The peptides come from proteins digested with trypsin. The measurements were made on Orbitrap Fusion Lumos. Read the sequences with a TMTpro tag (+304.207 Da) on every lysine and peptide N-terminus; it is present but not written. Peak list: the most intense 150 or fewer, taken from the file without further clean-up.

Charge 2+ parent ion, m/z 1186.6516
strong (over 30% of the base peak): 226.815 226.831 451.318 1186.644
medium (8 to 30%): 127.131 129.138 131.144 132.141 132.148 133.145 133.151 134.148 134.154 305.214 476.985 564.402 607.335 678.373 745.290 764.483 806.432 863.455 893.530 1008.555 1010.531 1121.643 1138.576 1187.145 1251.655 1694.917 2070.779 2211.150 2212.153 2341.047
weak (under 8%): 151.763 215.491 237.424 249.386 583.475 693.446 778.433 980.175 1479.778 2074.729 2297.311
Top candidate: SGSAAQGFQLLDEAELK (0.99)
Share of listed intensity explained: 69%; Observed mass: 2371.289 Da; Order taken from the database: S1-A4
Ions assigned:
reporter 127.131
reporter 129.138
reporter 131.144
reporter 132.141
reporter 132.148
reporter 133.145
reporter 133.151
reporter 134.148
reporter 134.154
cleaved tag 305.214
y1 451.318
y2 564.402
b4 607.335
b5 678.373
y3 693.446
y4 764.483
a6 778.433
b6 806.432
b7 863.455
y5 893.530
y6 1008.555
b8 1010.531
y7 1121.643
b9 1138.576
prec^2 1186.644
prec^2 isotope 1187.145
b10 1251.655
b12 1479.778
y12 1694.917